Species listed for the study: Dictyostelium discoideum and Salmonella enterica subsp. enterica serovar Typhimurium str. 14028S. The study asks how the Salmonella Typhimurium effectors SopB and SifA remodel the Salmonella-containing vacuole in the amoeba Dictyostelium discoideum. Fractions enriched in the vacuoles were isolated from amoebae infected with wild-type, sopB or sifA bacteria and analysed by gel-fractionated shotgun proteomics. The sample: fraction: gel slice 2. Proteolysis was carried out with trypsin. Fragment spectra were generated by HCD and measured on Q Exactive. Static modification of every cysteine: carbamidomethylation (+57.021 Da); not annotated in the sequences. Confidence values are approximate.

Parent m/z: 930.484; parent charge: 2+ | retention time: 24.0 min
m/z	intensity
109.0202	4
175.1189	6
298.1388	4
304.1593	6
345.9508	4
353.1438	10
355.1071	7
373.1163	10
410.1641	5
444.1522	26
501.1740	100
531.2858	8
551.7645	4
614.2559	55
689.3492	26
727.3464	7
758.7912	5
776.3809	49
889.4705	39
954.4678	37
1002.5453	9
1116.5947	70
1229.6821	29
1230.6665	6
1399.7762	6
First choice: QTCAGLINLLSGTGGLER
Probability correct: 0.99
Explained intensity: 91%; Backbone bonds with an ion: 10 of 17; From protein: Myosin-I heavy chain (myoI, Q9U1M8); Position in protein: 646-663; Observed mass: 1858.953 Da; Order not fixed by the main ion series: Q1-A4, G5-L6, G12-T13, G14-L16
Matched peaks:
y1	175.1189
y2	304.1593
b3-NH3	373.1163
b4-NH3	444.1522
b5-NH3	501.1740
y5	531.2858
b6-NH3	614.2559
y7	689.3492
b7-NH3	727.3464
y8	776.3809
y9	889.4705
b9-NH3	954.4678
y10	1002.5453
y11	1116.5947
y12	1229.6821
y14	1399.7762